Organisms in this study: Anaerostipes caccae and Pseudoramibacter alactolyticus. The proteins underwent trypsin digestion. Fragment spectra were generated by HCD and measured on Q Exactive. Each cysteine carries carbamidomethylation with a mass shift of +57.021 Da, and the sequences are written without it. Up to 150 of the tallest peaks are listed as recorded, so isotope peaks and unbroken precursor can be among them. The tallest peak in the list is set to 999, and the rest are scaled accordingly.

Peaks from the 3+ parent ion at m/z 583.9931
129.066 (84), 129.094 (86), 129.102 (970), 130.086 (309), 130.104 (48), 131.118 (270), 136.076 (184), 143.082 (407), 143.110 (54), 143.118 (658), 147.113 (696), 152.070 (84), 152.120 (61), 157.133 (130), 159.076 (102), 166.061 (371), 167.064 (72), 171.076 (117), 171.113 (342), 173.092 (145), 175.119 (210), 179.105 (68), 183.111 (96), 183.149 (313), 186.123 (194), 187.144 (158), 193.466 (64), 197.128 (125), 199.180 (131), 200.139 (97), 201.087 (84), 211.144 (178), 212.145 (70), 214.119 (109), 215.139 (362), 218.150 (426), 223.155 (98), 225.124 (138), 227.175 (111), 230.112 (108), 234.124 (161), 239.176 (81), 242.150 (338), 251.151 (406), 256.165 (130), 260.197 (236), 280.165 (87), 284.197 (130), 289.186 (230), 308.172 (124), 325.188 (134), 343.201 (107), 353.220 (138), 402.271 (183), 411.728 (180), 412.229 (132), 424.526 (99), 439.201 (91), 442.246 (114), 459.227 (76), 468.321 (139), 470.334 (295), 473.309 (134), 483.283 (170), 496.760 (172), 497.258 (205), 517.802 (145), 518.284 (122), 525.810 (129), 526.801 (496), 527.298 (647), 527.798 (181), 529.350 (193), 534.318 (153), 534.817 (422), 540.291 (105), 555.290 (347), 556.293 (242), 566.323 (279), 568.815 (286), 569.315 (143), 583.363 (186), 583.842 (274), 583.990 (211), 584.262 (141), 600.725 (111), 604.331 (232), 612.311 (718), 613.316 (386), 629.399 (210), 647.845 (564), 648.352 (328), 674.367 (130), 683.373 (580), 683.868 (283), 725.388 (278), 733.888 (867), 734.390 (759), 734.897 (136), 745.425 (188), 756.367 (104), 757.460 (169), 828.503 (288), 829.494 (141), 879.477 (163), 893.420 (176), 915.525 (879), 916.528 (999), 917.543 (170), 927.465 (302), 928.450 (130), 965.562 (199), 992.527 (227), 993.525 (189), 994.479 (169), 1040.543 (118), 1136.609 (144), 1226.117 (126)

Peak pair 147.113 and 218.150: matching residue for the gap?
The gap comes to 71.037. The residue that fits is alanine (A), residue mass 71.037.

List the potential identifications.
GLITASAGNHAQGVALAAK [very high, 99%]

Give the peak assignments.
- 147.11: y1
- 218.15: y2
- 289.19: y3
- 402.27: y4
- 473.31: y5
- 629.40: y7
- 757.46: y8
- 828.50: y9
- 965.56: y10
- 483.28: y10^2
- 540.29: y11^2
- 1136.61: y12
- 568.82: y12^2
- 604.33: y13^2
- 647.85: y14^2
- 683.37: y15^2
- 733.89: y16^2
- 171.11: b2
- 284.20: b3
- 497.26: b11^2
- 129.10: y1-18
- 130.09: y1-17
- 200.14: y2-18
- 674.37: y15-18^2
- 725.39: y16-17^2
- 143.12: a2
- 583.99: precursor^3
- 230.11: internal ASA
- 256.17: internal ALA
- 130.10: y1-18 M+1
- 569.32: y12^2 M+1
- 648.35: y14^2 M+1
- 683.87: y15^2 M+1
- 734.39: y16^2 M+1
- 734.90: y16^2 M+2